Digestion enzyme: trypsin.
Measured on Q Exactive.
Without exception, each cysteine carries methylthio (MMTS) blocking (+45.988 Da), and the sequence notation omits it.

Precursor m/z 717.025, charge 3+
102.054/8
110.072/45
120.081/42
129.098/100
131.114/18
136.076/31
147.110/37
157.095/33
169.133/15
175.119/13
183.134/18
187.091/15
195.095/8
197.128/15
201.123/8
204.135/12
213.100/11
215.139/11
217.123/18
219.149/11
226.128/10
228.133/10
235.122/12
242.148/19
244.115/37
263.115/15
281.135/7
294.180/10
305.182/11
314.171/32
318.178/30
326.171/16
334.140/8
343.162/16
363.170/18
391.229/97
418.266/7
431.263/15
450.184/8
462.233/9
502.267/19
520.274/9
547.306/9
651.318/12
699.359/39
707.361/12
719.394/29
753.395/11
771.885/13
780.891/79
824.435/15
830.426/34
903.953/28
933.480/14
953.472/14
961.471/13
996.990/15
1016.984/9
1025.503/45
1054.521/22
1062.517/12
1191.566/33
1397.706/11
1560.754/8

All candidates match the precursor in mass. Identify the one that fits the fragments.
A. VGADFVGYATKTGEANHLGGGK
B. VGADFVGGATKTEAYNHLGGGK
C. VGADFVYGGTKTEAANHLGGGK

Candidate C: VGADFVYGGTKTEAANHLGGGK.

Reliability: confident, 99%
Peak assignments: imm. E (102.054), imm. H (110.072), imm. F (120.081), imm. Y (136.076), y1+ (147.110), b2+ (157.095), y2+ (204.135), b3+ (228.133), y4+ (318.178), int(ADF) (334.140), b4+ (343.162), y5+ (431.263), y15++ (699.359), y8+ (753.395), y16-H2O++ (771.885), y16++ (780.891), y9+ (824.435), y17++ (830.426), y18++ (903.953), y10+ (953.472), y19++ (961.471), y20++ (996.990), y21-NH3++ (1016.984), y21++ (1025.503), y11+ (1054.521), y15+ (1397.706), y16+ (1560.754)
Looks chimeric with: IQEEGTEVELTGK (2+), giving b2+ (242.148), y3+ (305.182), y4+ (418.266), y5+ (547.306), y9+ (933.480), y11+ (1191.566)